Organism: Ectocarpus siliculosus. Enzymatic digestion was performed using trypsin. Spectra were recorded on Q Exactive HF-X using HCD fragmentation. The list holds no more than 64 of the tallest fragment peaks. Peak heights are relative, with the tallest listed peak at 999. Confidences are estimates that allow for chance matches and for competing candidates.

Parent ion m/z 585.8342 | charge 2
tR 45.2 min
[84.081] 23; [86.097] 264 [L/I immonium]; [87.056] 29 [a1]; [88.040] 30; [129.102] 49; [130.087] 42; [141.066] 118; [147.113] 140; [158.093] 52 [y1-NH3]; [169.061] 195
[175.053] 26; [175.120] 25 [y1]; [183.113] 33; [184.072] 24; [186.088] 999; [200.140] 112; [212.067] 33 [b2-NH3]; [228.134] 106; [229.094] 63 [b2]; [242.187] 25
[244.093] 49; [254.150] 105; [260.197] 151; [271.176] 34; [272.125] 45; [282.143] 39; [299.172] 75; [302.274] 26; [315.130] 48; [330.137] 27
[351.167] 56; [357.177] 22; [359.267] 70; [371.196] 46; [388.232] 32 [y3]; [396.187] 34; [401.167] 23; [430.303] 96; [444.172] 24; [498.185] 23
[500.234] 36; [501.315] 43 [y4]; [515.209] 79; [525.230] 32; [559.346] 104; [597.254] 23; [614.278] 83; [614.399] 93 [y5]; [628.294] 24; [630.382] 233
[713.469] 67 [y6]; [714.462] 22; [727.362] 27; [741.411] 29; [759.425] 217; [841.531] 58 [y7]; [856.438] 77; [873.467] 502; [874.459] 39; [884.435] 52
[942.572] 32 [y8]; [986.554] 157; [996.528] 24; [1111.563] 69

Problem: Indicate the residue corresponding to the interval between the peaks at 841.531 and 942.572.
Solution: A gap of 101.041 fits threonine (T), residue mass 101.048.

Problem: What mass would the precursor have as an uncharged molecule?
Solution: In daltons, 1169.654, from (m/z − 1.00728) × 2.

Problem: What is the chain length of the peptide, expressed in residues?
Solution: Residue count: 10.

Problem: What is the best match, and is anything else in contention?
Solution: NNTQVLINVR (confidence 99%)
Likely interfering peptide: ANINEAEAVIK/2 at m/z 586.32, with y1 147.11, b2 186.09, y2 260.20, b3 299.17, y3 359.27, y4 430.30, y5 559.35, y6 630.38, y7 759.43, y8 873.47, y9 986.55